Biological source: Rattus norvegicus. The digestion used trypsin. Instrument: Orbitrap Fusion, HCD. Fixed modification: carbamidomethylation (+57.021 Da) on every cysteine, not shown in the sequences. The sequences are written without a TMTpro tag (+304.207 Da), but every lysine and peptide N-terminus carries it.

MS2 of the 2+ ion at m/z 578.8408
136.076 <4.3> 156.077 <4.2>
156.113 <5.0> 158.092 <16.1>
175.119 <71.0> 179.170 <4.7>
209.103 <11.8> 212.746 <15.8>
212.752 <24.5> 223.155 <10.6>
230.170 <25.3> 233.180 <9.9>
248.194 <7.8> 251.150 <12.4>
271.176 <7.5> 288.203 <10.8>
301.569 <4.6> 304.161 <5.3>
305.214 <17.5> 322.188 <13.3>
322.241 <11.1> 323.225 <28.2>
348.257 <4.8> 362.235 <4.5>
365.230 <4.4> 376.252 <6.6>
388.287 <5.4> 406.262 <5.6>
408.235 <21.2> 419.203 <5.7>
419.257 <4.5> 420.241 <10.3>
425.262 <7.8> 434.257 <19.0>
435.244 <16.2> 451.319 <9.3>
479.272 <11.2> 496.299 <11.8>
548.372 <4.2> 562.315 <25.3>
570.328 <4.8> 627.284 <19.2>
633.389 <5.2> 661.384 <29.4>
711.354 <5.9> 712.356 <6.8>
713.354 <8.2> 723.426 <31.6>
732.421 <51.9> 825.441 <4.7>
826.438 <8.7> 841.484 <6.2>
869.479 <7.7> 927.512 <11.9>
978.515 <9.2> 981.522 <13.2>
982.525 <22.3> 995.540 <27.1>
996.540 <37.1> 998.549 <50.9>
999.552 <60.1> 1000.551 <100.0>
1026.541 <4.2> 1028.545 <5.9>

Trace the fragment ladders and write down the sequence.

Precursor m/z 578.8408 at 2+ works out to 1155.667 Da neutral mass.

Reading the y ions from the C-terminus, with water plus a proton (19.018) as the start:
y1 175.119: +156.101 = R
y2 288.203: +113.084 = L/I
y3 425.262: +137.059 = H
y4 496.299: +71.037 = A
y6 723.426: +227.127 = a gap, perhaps A + R, or L/I + N, or Q + V
How far from the last y ion to MH+? 433.25 = E with the terminal +304.21

b series read N-terminus first; origin at a proton (1.007):
b1 434.257: +433.250 = E with the terminal +304.21
b2 562.315: +128.058 = Q
b3 661.384: +99.069 = V
b4 732.421: +71.037 = A
b5 869.479: +137.058 = H
From: last b ion; to: whole peptide (MH+ - H2O); difference: 269.18 = a gap, perhaps L/I + R

Record: peptide EQVAHIR, matched; mass 1155.668 Da, calculated. The steps do not tell L from I, so the letters chosen there are not shown by the ladders.

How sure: secure
Annotated peaks: 158.092: y1-NH3, 175.119: y1, 271.176: y2-NH3, 288.203: y2, 305.214: cleaved tag, 322.188: int(AHI), 406.262: a1, 408.235: y3-NH3, 425.262: y3, 434.257: b1, 435.244: b5^2+, 479.272: y4-NH3, 496.299: y4, 562.315: b2, 570.328: p-NH3^2+, 633.389: a3, 661.384: b3, 723.426: y6, 732.421: b4, 841.484: a5, 869.479: b5